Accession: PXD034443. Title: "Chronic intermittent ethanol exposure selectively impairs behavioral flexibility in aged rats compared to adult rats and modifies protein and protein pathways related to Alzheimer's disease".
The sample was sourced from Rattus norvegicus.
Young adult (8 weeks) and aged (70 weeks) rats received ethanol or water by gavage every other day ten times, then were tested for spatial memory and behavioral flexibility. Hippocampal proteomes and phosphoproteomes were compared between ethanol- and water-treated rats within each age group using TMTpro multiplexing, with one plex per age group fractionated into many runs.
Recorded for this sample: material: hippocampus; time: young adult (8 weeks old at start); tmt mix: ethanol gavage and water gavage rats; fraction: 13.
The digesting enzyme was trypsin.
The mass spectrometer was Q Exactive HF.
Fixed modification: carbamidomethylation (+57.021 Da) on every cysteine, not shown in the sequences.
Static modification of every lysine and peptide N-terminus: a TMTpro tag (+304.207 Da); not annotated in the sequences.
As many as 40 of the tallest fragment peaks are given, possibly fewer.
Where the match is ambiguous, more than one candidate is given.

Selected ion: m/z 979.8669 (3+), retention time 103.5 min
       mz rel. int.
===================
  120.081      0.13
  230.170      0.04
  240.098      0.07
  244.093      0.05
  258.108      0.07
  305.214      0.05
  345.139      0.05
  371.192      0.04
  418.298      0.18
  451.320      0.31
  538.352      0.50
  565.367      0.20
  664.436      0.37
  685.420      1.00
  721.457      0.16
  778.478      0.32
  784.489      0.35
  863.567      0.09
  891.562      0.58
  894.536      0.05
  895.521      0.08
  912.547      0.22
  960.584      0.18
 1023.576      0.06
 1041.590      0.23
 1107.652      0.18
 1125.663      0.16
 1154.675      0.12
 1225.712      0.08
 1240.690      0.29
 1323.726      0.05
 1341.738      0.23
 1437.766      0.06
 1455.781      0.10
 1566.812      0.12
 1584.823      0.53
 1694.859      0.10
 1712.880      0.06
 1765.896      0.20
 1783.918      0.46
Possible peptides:
  LFVGGLSFDTNEQALEQVFSK (0.99)
PTMs: only the fixed ones | Elemental formula: C122[13C]14H211N27[15N]4O40 | Backbone bonds with an ion: 19 of 20 | Protein: Cold-inducible RNA-binding protein (Cirbp, P60825) | Protein's organism: Rattus norvegicus | Residues whose order the peaks leave open: S7-F8
Peak assignments:
ion	m/z
y1	451.320
y2	538.352
y3	685.420
y4	784.489
y5	912.547
y6	1041.590
y7	1154.675
y8	1225.712
b1	418.298
b2	565.367
b3	664.436
b4	721.457
b5	778.478
b6	891.562
b8	1125.663
b9	1240.690
b10	1341.738
b11	1455.781
b12	1584.823
b13	1712.880
b14	1783.918
y5-H2O	894.536
y5-NH3	895.521
y6-H2O	1023.576
b7-H2O	960.584
b8-H2O	1107.652
b10-H2O	1323.726
b11-H2O	1437.766
b12-H2O	1566.812
b13-H2O	1694.859
b14-H2O	1765.896
a6	863.567
int(EQ-H2O)	240.098
int(NE)	244.093
int(EQ)	258.108
int(TNE)	345.139
int(LEQ)	371.192
imm. F	120.081
cleaved tag	305.214